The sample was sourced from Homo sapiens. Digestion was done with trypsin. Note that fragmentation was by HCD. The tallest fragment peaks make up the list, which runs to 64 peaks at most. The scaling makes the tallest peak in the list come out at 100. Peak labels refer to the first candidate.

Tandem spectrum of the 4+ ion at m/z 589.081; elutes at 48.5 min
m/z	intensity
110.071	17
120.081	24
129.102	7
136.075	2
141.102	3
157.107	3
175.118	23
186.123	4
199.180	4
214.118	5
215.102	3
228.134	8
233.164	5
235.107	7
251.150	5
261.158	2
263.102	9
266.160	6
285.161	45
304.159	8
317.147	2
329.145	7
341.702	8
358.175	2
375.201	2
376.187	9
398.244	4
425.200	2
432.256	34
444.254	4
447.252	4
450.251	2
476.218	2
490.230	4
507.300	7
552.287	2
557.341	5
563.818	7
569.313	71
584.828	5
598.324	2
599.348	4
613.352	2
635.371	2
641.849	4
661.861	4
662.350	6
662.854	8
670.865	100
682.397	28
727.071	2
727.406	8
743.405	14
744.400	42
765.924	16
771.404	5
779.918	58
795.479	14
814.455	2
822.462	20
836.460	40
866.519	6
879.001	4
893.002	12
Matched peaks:
y1 +R 175.118
y2 +E 304.159
y3 +K 432.256
y4 +H 569.313
y4++ 285.161
y5 +I 682.397
y5++ 341.702
y6 +L 795.479
y6++ 398.244
y7 +A 866.519
y8++ +F 507.300
b4 444.254
b5 +I 557.341
b7 +AD 743.405
b8++ +R 450.251
b10++ +LN 563.818
b11++ +V 613.352
b12++ +D 670.865
b13++ +F 744.400
b14++ +A 779.918
b15++ +L 836.460
b16++ +I 893.002
b19+++ +HKE 727.071
y1-H2O 157.107
y4-NH3 552.287
y11-NH3++ 662.854
b2-NH3++ 120.081
b4-NH3++ 214.118
b12-H2O++ 661.861
b12-NH3++ 662.350
b14-NH3++ 771.404
p-NH3++++ 584.828
int(VD) 215.102
int(LN) 228.134
int(DF-CO) 235.107
int(IH) 251.150
int(DF) 263.102
int(HK) 266.160
int(NVD) 329.145
immonium H 110.071
Assignment: RVTSIADRLNVDFALIHKER
P(correct): 99%
Not ruled out: -
Theoretical neutral mass: 2352.3026 Da
Share of listed intensity explained: 85%
From protein: Ribose-phosphate pyrophosphokinase 1 (PRPS1, P60891)
Protein positions: 177-196
Residues whose order the peaks leave open: R1-S4, A6-D7, L9-N10